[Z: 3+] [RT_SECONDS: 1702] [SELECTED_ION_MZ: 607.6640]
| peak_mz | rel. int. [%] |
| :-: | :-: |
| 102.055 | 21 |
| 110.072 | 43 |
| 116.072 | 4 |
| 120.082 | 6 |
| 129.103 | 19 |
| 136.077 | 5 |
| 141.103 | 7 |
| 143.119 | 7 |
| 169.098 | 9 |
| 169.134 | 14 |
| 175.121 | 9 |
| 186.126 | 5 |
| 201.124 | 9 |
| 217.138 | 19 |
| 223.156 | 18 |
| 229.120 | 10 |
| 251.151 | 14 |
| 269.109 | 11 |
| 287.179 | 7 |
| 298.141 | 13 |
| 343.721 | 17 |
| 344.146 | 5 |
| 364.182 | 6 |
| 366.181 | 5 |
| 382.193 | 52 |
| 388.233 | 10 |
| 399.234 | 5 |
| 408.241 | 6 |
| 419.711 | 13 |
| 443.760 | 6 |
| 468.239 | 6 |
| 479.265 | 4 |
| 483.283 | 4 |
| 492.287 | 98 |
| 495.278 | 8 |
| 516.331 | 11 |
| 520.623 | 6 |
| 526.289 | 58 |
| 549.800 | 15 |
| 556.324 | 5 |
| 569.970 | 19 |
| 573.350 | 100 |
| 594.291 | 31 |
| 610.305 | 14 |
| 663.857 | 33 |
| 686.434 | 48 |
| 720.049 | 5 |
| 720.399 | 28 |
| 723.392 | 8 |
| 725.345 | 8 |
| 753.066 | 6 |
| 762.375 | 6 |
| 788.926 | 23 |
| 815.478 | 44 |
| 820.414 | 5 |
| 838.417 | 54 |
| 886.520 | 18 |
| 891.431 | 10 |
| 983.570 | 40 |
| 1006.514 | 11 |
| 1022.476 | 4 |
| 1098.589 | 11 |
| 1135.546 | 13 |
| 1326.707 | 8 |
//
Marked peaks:
mz,ion
175.12,y1 +R
388.23,y3 +NV
516.33,y4 +K
573.35,y5 +G
287.18,y5^2
686.43,y6 +I
343.72,y6^2
815.48,y7 +E
408.24,y7^2
886.52,y8 +A
443.76,y8^2
983.57,y9 +P
492.29,y9^2
1098.59,y10 +D
549.80,y10^2
1326.71,y12 +DI
663.86,y12^2
720.40,y13^2 +I
788.93,y14^2 +H
526.29,y14^3
569.97,y15^3 +M
382.19,b3 +IMH
495.28,b4 +I
610.31,b5 +D
723.39,b6 +I
838.42,b7 +D
419.71,b7^2
468.24,b8^2 +P
1006.51,b9 +A
1135.55,b10 +E
556.32,y5-17
399.23,y7-18^2
483.28,y9-18^2
364.18,b3-18
820.41,b7-18
217.14,a2
141.10,int(PA-28)
169.10,int(PA)
186.13,int(GK)
201.12,int(ID-28)
223.16,int(HI-28)
229.12,int(ID)
251.15,int(HI)
269.11,int(MH)
298.14,int(PAE)
344.15,int(DID)
366.18,int(HID)
479.27,int(HIDI)
102.06,immonium E
110.07,immonium H
Candidate peptides:
1. IMHIDIDPAEIGKNVR (confidence 99%)
Mods: none
Monoisotopic mass: 1819.9615 Da
Share of listed intensity explained: 88%
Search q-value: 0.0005
Protein: Acetolactate synthase (SAMN02745219_01104, A0A1M6E5E3)
Residues the ladder does not order: N14-V15

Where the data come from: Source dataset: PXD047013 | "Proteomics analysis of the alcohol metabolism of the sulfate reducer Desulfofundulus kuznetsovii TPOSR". Sample from Desulfofundulus sp. TPOSR. Conditions of this sample: strain: TPOSR (DSM 110707); genome: GCF_011393055.1; material: cells; treatment: methanol (20 mM) as electron donor; time: mid-exponential phase. Digestion protease: trypsin. Acquisition: HCD on Orbitrap Exploris 480.